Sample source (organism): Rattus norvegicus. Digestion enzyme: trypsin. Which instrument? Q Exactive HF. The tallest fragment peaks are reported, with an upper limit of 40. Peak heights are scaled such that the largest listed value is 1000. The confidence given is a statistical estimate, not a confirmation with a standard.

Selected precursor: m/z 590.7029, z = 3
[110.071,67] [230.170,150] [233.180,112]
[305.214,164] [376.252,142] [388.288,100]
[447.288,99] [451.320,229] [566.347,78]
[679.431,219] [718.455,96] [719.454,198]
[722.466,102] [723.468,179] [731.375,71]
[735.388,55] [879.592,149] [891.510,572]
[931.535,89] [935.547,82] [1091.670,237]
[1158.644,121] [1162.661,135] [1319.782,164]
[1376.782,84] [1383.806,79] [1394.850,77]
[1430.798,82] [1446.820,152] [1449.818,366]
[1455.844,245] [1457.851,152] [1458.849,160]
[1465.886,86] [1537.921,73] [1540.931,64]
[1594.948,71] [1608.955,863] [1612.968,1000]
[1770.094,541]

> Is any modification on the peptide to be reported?
Yes; a TMTpro tag on the N-terminus, a TMTpro tag on K3 and a TMTpro tag on K8.

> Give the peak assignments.
451.320 = y1 +K(tmtpro), 566.347 = y2 +D, 679.431 = y3 +L, 891.510 = y5 +PD, 1394.850 = y7 +AK(tmtpro), 376.252 = b1 +(tmtpro)-A, 447.288 = b2 +A, 879.592 = b3 +K(tmtpro), 1091.670 = b5 +PD, 1319.782 = b7 +LD, 1770.094 = precursor, 305.214 = intact tag

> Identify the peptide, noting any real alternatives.
(tmtpro)-AAK(tmtpro)PDLDK(tmtpro)
Chance of being right: 0.99

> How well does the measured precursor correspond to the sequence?
The theoretical m/z is 590.7029, which gives an error of 0.0 ppm.